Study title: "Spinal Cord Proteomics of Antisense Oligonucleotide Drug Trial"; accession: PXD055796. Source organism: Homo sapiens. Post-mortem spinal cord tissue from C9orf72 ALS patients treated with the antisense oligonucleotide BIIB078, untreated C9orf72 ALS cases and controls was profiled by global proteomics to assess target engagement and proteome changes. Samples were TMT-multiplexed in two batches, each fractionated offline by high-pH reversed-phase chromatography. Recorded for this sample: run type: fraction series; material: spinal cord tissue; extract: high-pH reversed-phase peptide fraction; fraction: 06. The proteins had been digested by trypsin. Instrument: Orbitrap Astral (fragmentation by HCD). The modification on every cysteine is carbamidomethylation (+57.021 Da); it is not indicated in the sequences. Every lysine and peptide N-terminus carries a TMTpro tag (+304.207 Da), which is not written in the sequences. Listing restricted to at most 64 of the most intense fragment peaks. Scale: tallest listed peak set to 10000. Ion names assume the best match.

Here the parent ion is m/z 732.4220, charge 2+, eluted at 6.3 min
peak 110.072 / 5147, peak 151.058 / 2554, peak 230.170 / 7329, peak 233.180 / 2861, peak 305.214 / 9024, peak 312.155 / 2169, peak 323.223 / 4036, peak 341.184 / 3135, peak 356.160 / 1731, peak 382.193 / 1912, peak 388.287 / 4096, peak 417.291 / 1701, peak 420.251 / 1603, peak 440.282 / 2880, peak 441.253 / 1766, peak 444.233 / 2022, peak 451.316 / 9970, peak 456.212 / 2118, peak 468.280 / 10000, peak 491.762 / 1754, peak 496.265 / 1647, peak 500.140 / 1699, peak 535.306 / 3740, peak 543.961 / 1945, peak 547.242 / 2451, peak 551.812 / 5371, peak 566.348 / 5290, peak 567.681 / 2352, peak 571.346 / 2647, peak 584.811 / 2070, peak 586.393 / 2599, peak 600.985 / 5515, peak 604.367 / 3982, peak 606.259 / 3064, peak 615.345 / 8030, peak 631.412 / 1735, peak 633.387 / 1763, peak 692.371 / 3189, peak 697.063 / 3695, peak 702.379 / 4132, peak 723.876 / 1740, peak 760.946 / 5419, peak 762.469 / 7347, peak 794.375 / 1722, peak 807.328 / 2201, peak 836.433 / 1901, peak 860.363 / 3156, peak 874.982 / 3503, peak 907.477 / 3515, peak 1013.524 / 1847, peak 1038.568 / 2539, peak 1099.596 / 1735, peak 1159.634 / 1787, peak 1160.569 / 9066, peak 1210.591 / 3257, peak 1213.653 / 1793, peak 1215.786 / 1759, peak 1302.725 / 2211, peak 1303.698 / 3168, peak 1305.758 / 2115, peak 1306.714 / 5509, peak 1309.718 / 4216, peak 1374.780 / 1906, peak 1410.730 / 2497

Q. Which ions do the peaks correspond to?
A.
305.214 → tag ion
312.155 → internal PVD
440.282 → a_1
451.316 → y_1
468.280 → b_1
566.348 → y_2
615.345 → b_2
702.379 → b_3
762.469 → y_4
1013.524 → b_6

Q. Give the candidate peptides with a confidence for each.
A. YFSPVDK, fairly confident

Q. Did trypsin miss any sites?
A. No, none.

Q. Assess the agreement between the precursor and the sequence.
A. The theoretical value, m/z 732.4231, yields a relative error of -1.5 ppm.

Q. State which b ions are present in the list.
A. b1, b2, b3 and b6.